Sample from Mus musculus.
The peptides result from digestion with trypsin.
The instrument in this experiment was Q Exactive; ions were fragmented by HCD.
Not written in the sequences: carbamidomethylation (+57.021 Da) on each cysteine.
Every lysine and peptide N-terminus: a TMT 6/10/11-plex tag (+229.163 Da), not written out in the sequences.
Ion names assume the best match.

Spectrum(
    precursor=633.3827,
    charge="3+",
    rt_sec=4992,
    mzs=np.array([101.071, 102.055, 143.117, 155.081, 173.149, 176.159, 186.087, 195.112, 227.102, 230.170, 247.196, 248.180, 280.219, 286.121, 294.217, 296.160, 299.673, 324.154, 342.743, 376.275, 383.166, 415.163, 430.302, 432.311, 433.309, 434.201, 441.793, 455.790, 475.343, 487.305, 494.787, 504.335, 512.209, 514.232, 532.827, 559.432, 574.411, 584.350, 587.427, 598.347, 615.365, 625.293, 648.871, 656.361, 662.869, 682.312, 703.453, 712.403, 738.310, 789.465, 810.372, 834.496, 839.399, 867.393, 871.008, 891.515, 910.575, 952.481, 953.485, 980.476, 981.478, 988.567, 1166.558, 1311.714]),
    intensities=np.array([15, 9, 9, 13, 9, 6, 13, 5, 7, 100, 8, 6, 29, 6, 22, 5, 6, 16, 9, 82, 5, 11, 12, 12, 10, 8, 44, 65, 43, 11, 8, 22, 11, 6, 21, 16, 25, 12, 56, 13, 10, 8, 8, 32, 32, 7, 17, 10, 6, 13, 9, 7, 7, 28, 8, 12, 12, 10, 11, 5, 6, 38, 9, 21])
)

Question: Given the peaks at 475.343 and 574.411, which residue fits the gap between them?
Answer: The spacing comes out at 99.068. That corresponds to valine (V), residue mass 99.068.

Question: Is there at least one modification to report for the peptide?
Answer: No.

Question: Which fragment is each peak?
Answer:
- 376.275: y1
- 475.343: y2
- 574.411: y3
- 703.453: y4
- 834.496: y5
- 891.515: y6
- 988.567: y7
- 494.787: y7(2+)
- 1311.714: y10
- 656.361: y10(2+)
- 587.427: b1
- 294.217: b1(2+)
- 342.743: b2(2+)
- 910.575: b4
- 455.790: b4(2+)
- 532.827: b6(2+)
- 598.347: b7(2+)
- 662.869: b8(2+)
- 712.403: b9(2+)
- 559.432: a1
- 155.081: int PG
- 195.112: int PP
- 227.102: int PE
- 286.121: int PGM
- 324.154: int PPE
- 415.163: int EPGM
- 514.232: int PGMEV
- 102.055: imm. E
- 230.170: whole tag

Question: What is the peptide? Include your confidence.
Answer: KPPEPGMEVVK
ID confidence: 99%

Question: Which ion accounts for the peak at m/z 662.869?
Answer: Peak at m/z 662.869, assigned b8(2+): the first 8 residues (KPPEPGME), charge 2+.